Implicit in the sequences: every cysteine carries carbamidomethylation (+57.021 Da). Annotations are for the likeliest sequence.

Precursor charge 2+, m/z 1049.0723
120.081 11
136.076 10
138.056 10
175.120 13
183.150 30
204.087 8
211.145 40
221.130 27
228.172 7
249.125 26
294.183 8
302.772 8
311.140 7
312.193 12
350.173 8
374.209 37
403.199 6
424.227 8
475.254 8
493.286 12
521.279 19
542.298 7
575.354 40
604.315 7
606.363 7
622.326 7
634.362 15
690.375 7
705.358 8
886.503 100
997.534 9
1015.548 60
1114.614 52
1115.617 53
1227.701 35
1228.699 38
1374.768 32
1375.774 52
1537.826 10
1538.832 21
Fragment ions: 120.081 = imm. F; 136.076 = imm. Y; 175.120 = y1; 183.150 = int(PL-CO); 211.145 = int(PL); 221.130 = a2; 249.125 = b2; 294.183 = int(TPL-H2O); 311.140 = int(YF); 312.193 = int(TPL); 350.173 = b3; 374.209 = int(PLY); 424.227 = int(LYF); 475.254 = int(TPLY); 521.279 = int(PLYF); 542.298 = b5-H2O; 575.354 = y5; 634.362 = int(PLYFL); 690.375 = y6; 705.358 = b6-H2O; 886.503 = y8; 997.534 = y9-H2O; 1015.548 = y9; 1114.614 = y10; 1115.617 = y10 isotope; 1227.701 = y11; 1228.699 = y11 isotope; 1374.768 = y12; 1375.774 = y12 isotope; 1537.826 = y13
Peptide matches:
* TFTPLYFLVEPVDTLSVR (99%)
Mods: none
Calculated mass: 2096.1194 Da
Precursor mass error: +5.1 ppm
Intensity explained: 89%
Protein: Neogenin (Neo1, P97603)
Stretches of unproven order: T1-F2, P4-L5, P11-V12, T14-V17

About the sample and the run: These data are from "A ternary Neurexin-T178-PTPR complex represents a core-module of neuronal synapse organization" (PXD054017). Species listed for the study: Mus musculus and Rattus norvegicus. Enzyme used for proteolysis: trypsin. Fragmentation by HCD.